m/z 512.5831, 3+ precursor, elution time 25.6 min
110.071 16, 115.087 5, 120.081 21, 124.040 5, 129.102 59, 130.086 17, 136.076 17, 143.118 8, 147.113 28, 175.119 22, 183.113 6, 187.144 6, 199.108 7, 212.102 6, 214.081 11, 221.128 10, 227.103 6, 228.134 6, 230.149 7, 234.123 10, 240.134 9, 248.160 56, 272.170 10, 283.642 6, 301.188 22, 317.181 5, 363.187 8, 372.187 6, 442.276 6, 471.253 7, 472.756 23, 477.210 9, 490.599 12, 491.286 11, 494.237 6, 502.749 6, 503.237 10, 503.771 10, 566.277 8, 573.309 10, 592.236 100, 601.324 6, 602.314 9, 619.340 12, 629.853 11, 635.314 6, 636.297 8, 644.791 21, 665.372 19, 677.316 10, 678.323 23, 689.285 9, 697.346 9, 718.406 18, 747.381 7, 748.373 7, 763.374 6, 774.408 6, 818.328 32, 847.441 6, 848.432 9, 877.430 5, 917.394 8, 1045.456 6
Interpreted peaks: y1 at 147.11, y2 at 248.16, y3 at 363.19, y4 at 491.29, y5 at 619.34, y6 at 718.41, y7 at 847.44, y8++ at 472.76, b3 at 477.21, b4 at 592.24, b5 at 689.29, b6 at 818.33, b7 at 917.39, b8 at 1045.46, b10++ at 644.79, y1-H2O at 129.10, y1-NH3 at 130.09, y2-H2O at 230.15, y5-H2O at 601.32, y5-NH3 at 602.31, internal PE-CO at 199.11, internal PE at 227.10, internal VQ at 228.13, internal QKD at 372.19, internal VQKD at 471.25, internal PEVQKD at 697.35, Y immonium at 136.08
Possible identities: {"[+42.0106]-RYDDPEVQKDTK": "medium"}

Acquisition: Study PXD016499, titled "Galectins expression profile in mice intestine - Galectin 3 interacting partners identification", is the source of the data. Species: Mus musculus. Experimental condition: strain: C57BL/6; material: jejunum enterocytes. Protein digestion was performed with trypsin. The technique used to fragment the peptides was HCD.